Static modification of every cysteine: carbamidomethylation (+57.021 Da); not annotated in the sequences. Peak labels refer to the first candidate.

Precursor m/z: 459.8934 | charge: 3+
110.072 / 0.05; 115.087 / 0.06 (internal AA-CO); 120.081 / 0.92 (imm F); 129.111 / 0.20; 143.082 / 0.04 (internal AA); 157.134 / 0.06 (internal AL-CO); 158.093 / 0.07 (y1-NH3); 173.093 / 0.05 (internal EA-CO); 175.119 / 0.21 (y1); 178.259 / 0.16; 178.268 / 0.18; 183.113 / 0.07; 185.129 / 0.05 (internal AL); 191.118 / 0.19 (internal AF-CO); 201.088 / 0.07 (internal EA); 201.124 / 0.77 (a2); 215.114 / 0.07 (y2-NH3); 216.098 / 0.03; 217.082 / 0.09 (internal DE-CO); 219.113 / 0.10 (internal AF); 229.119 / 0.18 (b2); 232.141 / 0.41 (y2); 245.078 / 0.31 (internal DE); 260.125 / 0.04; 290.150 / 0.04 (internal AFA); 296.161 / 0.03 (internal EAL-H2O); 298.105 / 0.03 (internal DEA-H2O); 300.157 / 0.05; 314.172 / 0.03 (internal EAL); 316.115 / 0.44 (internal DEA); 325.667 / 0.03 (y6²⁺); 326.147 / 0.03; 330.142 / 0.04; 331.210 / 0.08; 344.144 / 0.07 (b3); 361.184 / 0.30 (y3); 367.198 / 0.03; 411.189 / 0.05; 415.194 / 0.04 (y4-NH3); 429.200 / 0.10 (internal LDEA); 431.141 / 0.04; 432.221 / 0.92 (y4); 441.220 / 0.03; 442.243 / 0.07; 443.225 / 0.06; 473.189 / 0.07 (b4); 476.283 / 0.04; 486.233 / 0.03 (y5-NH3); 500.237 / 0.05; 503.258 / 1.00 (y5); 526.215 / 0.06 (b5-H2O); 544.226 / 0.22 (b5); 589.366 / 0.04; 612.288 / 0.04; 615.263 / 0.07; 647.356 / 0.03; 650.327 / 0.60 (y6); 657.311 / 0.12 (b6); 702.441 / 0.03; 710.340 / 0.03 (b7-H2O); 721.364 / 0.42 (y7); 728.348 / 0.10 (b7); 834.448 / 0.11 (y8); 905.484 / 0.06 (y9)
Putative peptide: DLDEALAFAAEGR (99%)
Mods: none
Monoisotopic mass: 1376.6572 Da
Precursor mass error: +0.8 ppm
Matched intensity: 85%
Bonds covered: 11 of 12
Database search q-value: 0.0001
Source protein: alcohol dehydrogenase (adhA2, Q2K1F3)
Position in protein: 292-304
Residues the ladder does not order: D1-L2

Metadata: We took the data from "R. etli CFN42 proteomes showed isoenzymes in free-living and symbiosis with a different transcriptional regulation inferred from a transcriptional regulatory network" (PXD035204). This sample is of Rhizobium etli CFN 42 origin. Cleaved with trypsin. How were the spectra acquired? On LTQ, using HCD.